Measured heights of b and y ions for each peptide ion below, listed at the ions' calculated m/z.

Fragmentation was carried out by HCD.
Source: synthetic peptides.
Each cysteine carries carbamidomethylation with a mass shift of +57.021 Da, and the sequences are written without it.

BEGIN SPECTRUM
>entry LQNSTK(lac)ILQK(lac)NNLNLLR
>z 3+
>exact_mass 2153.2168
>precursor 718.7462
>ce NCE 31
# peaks
• 175.119 → 100.0 (y1);
• 242.150 → 40.1 (b2);
• 288.203 → 23.5 (y2);
• 401.287 → 10.8 (y3);
• 443.225 → 25.1 (b4);
• 515.330 → 19.9 (y4);
• 528.812 → 5.4 (y8++);
• 544.273 → 33.2 (b5);
• 649.869 → 7.2 (b10++);
• 742.457 → 21.4 (y6);
• 744.389 → 8.6 (b6);
• 856.500 → 51.3 (y7);
• 856.507 → 51.3 (y13++);
• 857.473 → 28.5 (b7);
• 877.476 → 13.5 (b14++);
• 1056.616 → 16.3 (y8);
• 1098.615 → 1.4 (b9);
• 1184.675 → 29.4 (y9);
• 1297.759 → 2.4 (y10)
END SPECTRUM

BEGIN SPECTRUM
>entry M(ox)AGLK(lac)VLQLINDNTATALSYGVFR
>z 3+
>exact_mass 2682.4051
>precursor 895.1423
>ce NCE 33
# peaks
• 175.119 → 18.1 (y1);
• 219.080 → 26.4 (b2);
• 276.101 → 20.1 (b3);
• 295.154 → 2.8 (b5++);
• 322.187 → 15.1 (y2);
• 344.689 → 3.1 (b6++);
• 389.185 → 20.3 (b4);
• 401.231 → 6.8 (b7++);
• 421.256 → 6.0 (y3);
• 465.260 → 6.2 (b8++);
• 478.277 → 27.8 (y4);
• 521.802 → 6.8 (b9++);
• 589.301 → 32.1 (b5);
• 641.341 → 33.7 (y5);
• 688.370 → 43.5 (b6);
• 692.879 → 1.6 (b12++);
• 728.373 → 81.5 (y6);
• 800.424 → 8.3 (b14++);
• 801.454 → 25.2 (b7);
• 841.457 → 73.3 (y7);
• 912.494 → 62.8 (y8);
• 929.512 → 31.9 (b8);
• 1013.541 → 100.0 (y9);
• 1042.597 → 32.1 (b9);
• 1084.579 → 67.1 (y10);
• 1155.681 → 15.2 (b10);
• 1185.626 → 21.4 (y11);
• 1269.724 → 2.1 (b11);
• 1299.669 → 16.1 (y12);
• 1384.750 → 3.2 (b12);
• 1414.696 → 12.6 (y13);
• 1528.739 → 26.0 (y14);
• 1641.823 → 4.2 (y15);
• 1754.907 → 2.3 (y16)
END SPECTRUM

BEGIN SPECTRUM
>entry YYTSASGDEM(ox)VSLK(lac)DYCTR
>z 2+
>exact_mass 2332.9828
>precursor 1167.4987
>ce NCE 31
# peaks
• 175.119 → 34.3 (y1);
• 276.167 → 36.5 (y2);
• 327.134 → 100.0 (b2);
• 428.182 → 27.1 (b3);
• 586.251 → 7.8 (b5);
• 599.261 → 2.7 (y4);
• 673.283 → 8.4 (b6);
• 730.304 → 4.0 (b7);
• 802.850 → 2.4 (y12++);
• 874.877 → 5.4 (y14++);
• 974.374 → 6.5 (b9);
• 1085.967 → 1.7 (y18++);
• 1213.588 → 3.0 (y9);
• 1620.710 → 7.6 (b14);
• 1661.715 → 8.8 (y13)
END SPECTRUM

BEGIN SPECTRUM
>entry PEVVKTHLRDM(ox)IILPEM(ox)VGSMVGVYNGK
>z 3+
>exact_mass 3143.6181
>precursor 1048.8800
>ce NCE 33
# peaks
• 147.113 → 19.8 (y1);
• 204.134 → 38.1 (y2);
• 227.103 → 60.5 (b2);
• 318.177 → 46.4 (y3);
• 481.241 → 82.6 (y4);
• 580.309 → 27.7 (y5);
• 637.330 → 100.0 (y6);
• 736.399 → 47.6 (y7);
• 867.439 → 17.0 (y8);
• 954.471 → 30.9 (y9);
• 1011.493 → 76.2 (y10);
• 1110.561 → 27.5 (y11)
END SPECTRUM

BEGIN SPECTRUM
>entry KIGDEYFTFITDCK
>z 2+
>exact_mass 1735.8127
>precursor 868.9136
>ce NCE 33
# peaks
• 147.113 → 17.6 (y1);
• 242.186 → 7.5 (b2);
• 299.208 → 3.4 (b3);
• 307.143 → 100.0 (y2);
• 414.235 → 12.4 (b4);
• 422.170 → 25.9 (y3);
• 523.218 → 59.8 (y4);
• 543.277 → 3.3 (b5);
• 636.302 → 26.8 (y5);
• 658.332 → 1.4 (b11++);
• 662.300 → 6.0 (y10++);
• 706.341 → 6.0 (b6);
• 719.813 → 2.7 (y11++);
• 783.371 → 21.9 (y6);
• 853.409 → 9.1 (b7);
• 884.418 → 22.7 (y7);
• 954.457 → 11.1 (b8);
• 1031.487 → 15.2 (y8);
• 1101.525 → 16.6 (b9);
• 1194.550 → 14.4 (y9);
• 1214.609 → 10.3 (b10);
• 1323.593 → 7.9 (y10);
• 1430.684 → 8.8 (b12);
• 1438.620 → 19.8 (y11);
• 1495.641 → 23.6 (y12);
• 1590.714 → 2.0 (b13);
• 1608.725 → 9.4 (y13)
END SPECTRUM

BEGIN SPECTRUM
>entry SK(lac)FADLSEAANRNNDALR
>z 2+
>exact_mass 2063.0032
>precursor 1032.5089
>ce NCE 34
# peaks
• 175.119 → 45.6 (y1);
• 288.155 → 50.0 (b2);
• 288.203 → 4.3 (y2);
• 359.240 → 83.9 (y3);
• 435.224 → 21.4 (b3);
• 474.267 → 4.5 (y4);
• 506.261 → 4.9 (b4);
• 522.271 → 1.5 (y9++);
• 557.789 → 21.7 (y10++);
• 588.310 → 3.9 (y5);
• 621.288 → 8.6 (b5);
• 665.827 → 3.7 (y12++);
• 702.353 → 9.5 (y6);
• 722.369 → 100.0 (y13++);
• 734.372 → 2.6 (b6);
• 779.882 → 3.2 (y14++);
• 815.401 → 3.0 (y15++);
• 821.404 → 1.5 (b7);
• 858.454 → 1.3 (y7);
• 888.935 → 4.9 (y16++);
• 1043.534 → 2.7 (y9);
• 1114.571 → 3.3 (y10);
• 1362.665 → 1.7 (b12);
• 1590.751 → 2.0 (b14);
• 1705.778 → 34.0 (b15);
• 1776.815 → 3.1 (b16);
• 1889.899 → 6.0 (b17)
END SPECTRUM

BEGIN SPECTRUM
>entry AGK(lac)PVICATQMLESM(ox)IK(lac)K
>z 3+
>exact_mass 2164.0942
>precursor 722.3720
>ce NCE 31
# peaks
• 129.066 → 5.6 (b2);
• 147.113 → 34.7 (y1);
• 304.178 → 6.4 (y4++);
• 329.182 → 100.0 (b3);
• 347.229 → 30.4 (y2);
• 412.215 → 7.4 (y6++);
• 426.235 → 4.9 (b4);
• 460.313 → 6.0 (y3);
• 468.757 → 2.1 (y7++);
• 525.303 → 32.8 (b5);
• 607.348 → 13.4 (y4);
• 638.387 → 23.8 (b6);
• 648.831 → 0.7 (y10++);
• 671.846 → 0.6 (b12++);
• 684.349 → 1.2 (y11++);
• 694.380 → 44.0 (y5);
• 823.423 → 25.4 (y6);
• 918.967 → 1.8 (y15++);
• 936.507 → 22.2 (y7);
• 1010.002 → 0.8 (b17++);
• 1019.025 → 1.1 (y16++);
• 1067.547 → 10.8 (y8);
• 1195.606 → 7.4 (y9);
• 1296.654 → 6.3 (y10);
• 1367.691 → 1.9 (y11)
END SPECTRUM

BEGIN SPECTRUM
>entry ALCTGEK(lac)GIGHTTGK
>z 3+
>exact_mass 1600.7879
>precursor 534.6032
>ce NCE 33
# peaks
• 147.113 → 11.6 (y1);
• 185.128 → 45.0 (b2);
• 204.134 → 22.2 (y2);
• 272.148 → 4.3 (y5++);
• 300.659 → 5.8 (y6++);
• 305.182 → 25.4 (y3);
• 385.711 → 8.0 (y8++);
• 406.230 → 34.9 (y4);
• 416.697 → 3.1 (b7++);
• 485.769 → 30.8 (y9++);
• 501.750 → 8.8 (b9++);
• 543.289 → 17.3 (y5);
• 550.291 → 10.4 (y10++);
• 578.801 → 42.8 (y11++);
• 600.310 → 78.0 (y6);
• 629.325 → 49.8 (y12++);
• 713.394 → 17.1 (y7);
• 770.416 → 100.0 (y8);
• 970.532 → 43.0 (y9);
• 1099.574 → 8.5 (y10);
• 1156.596 → 37.3 (y11);
• 1257.643 → 5.9 (y12)
END SPECTRUM

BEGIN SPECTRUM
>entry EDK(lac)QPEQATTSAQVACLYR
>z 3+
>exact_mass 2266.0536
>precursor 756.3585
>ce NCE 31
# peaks
• 175.119 → 100.0 (y1);
• 245.077 → 5.1 (b2);
• 335.656 → 4.9 (b5++);
• 338.182 → 35.6 (y2);
• 341.671 → 3.6 (y5++);
• 400.177 → 19.9 (b6++);
• 445.193 → 93.3 (b3);
• 451.266 → 23.3 (y3);
• 464.206 → 14.3 (b7++);
• 499.725 → 10.0 (b8++);
• 550.249 → 2.4 (b9++);
• 573.251 → 68.6 (b4);
• 584.793 → 9.2 (y10++);
• 670.304 → 16.2 (b5);
• 781.403 → 3.5 (y6);
• 799.347 → 26.5 (b6);
• 799.386 → 5.0 (y14++);
• 909.461 → 0.9 (y7);
• 927.405 → 24.0 (b7);
• 980.498 → 1.8 (y8);
• 998.443 → 29.3 (b8);
• 1046.978 → 1.7 (b18++);
• 1099.490 → 5.8 (b9);
• 1358.607 → 4.3 (b12);
• 1656.771 → 1.5 (b15)
END SPECTRUM

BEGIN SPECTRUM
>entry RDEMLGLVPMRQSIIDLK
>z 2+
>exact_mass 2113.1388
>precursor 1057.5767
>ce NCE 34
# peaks
• 147.113 → 33.0 (y1);
• 375.224 → 59.5 (y3);
• 488.308 → 33.0 (y4);
• 571.788 → 5.8 (b10++);
• 649.839 → 5.3 (b11++);
• 688.424 → 24.3 (y6);
• 813.926 → 42.9 (b14++);
• 816.483 → 9.0 (y7);
• 984.524 → 6.1 (b17++);
• 1142.570 → 4.7 (b10);
• 1298.671 → 36.6 (b11);
• 1426.729 → 100.0 (b12);
• 1626.845 → 24.8 (b14);
• 1739.930 → 15.0 (b15);
• 1968.041 → 8.4 (b17)
END SPECTRUM

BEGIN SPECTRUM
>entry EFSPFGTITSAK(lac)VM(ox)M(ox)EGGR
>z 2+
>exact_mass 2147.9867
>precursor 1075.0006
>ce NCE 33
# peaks
• 175.119 → 22.0 (y1);
• 277.118 → 19.0 (b2);
• 289.162 → 36.2 (y3);
• 418.204 → 17.6 (y4);
• 565.240 → 16.2 (y5);
• 712.275 → 26.6 (y6);
• 766.341 → 7.2 (b7);
• 811.344 → 26.7 (y7);
• 893.429 → 35.4 (y16++);
• 1011.460 → 33.1 (y8);
• 1082.497 → 31.4 (y9);
• 1169.529 → 44.9 (y10);
• 1270.577 → 100.0 (y11);
• 1383.661 → 35.7 (y12);
• 1484.708 → 12.5 (y13);
• 1541.730 → 33.4 (y14)
END SPECTRUM

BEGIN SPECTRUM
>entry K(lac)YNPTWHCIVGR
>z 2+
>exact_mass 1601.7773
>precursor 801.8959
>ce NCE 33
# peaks
• 175.119 → 100.0 (y1);
• 232.140 → 22.3 (y2);
• 331.209 → 21.1 (y3);
• 364.187 → 45.1 (b2);
• 444.293 → 16.5 (y4);
• 478.230 → 47.3 (b3);
• 1402.668 → 5.1 (y11)
END SPECTRUM